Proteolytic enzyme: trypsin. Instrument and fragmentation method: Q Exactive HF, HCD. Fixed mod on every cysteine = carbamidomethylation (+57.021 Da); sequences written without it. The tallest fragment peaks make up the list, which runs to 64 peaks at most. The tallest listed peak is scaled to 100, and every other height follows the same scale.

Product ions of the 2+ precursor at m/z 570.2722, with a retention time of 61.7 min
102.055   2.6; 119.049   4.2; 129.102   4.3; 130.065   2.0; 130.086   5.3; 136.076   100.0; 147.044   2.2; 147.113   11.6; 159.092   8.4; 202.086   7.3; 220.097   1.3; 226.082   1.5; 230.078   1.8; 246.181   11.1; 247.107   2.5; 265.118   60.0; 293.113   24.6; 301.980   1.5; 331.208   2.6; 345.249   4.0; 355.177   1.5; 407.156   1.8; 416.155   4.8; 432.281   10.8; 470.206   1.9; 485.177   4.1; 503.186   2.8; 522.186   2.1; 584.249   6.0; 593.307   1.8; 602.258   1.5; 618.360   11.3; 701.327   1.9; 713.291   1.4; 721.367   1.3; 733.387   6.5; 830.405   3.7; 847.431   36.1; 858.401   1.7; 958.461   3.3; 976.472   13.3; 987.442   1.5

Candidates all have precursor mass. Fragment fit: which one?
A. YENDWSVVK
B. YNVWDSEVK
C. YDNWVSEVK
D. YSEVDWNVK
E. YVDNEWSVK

Candidate A.

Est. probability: 99%
Peak assignments: {"y1": 147.113, "y2": 246.181, "y3": 345.249, "y4": 432.281, "y5": 618.360, "y6": 733.387, "y7": 847.431, "y8": 976.472, "b2": 293.113, "b3": 407.156, "b4": 522.186, "y1-H2O": 129.102, "y1-NH3": 130.086, "y7-NH3": 830.405, "y8-H2O": 958.461, "a2": 265.118, "internal-ND": 230.078, "internal-NDW": 416.155, "internal-NDWS": 503.186, "imm(E)": 102.055, "imm(Y)": 136.076, "imm(W)": 159.092}